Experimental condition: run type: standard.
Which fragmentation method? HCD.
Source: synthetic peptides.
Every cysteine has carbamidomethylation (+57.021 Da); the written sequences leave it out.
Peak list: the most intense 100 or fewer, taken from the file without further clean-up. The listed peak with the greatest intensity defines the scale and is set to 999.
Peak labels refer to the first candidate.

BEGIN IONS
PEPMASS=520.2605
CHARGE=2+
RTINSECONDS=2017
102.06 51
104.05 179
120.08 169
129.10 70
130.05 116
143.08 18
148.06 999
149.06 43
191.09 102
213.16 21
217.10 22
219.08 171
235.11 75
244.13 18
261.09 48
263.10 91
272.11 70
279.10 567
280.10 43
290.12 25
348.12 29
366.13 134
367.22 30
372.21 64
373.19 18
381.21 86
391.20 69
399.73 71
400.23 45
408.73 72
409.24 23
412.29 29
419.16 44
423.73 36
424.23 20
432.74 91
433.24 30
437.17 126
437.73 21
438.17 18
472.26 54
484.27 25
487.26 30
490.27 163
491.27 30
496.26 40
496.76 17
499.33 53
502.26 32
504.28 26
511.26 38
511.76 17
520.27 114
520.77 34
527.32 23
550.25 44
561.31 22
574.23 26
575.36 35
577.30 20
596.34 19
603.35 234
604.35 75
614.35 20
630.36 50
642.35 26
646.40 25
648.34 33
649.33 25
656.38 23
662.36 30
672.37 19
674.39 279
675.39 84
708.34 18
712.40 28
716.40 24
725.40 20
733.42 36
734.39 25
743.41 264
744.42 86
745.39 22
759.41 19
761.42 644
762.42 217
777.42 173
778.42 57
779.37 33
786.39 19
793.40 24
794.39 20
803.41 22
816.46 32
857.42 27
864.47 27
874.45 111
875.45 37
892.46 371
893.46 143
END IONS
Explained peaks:
- y1, 148.06
- b7, 761.42
- y2, 279.10
- b8, 892.46
- b6, 674.39
- b7-H2O, 743.41
- b5, 603.35
- b7 M+1, 762.42
- imm M, 104.05
- y7, 777.42
- internal SM, 219.08
- imm F, 120.08
- b4, 490.27
- b8 M+1, 893.46
- y3, 366.13
- y4, 437.17
- y1-H2O, 130.05
- b8-H2O, 874.45
- internal SM-CO, 191.09
- b2, 263.10
- b7-H2O M+1, 744.42
- b7^2, 381.21
- b6 M+1, 675.39
- b5 M+1, 604.35
- a2, 235.11
- internal ASM-H2O, 272.11
- b3, 391.20
- b7-H2O^2, 372.21
- y7 M+1, 778.42
- b4-H2O, 472.26
- imm E, 102.06
- y2-H2O, 261.09
- y5, 550.25
- y4-H2O, 419.16
- y1 M+1, 149.06
- y2 M+1, 280.10
- parent-H2O^2, 511.26
- b8-H2O M+1, 875.45
- a7, 733.42
- a5, 575.36
- b4 M+1, 491.27
- internal KVLA, 412.29
- y3-H2O, 348.12
- a8, 864.47
- internal ASM, 290.12
- a6, 646.40
- y6, 649.33
- b6-H2O, 656.38
- internal VL, 213.16
- b8-H2O^2, 437.73
- y7-H2O, 759.41
- y4 M+1, 438.17
- b3-H2O, 373.19
- internal DK, 244.13
- parent-H2O^2 M+1, 511.76
Candidates, best first:
#1 FDKVLASME (98%)
Mods: none
Chemical formula: C46H74N10O15S
Error: +0.8 ppm
Share of listed intensity explained: 82%
Bond coverage: 7 of 8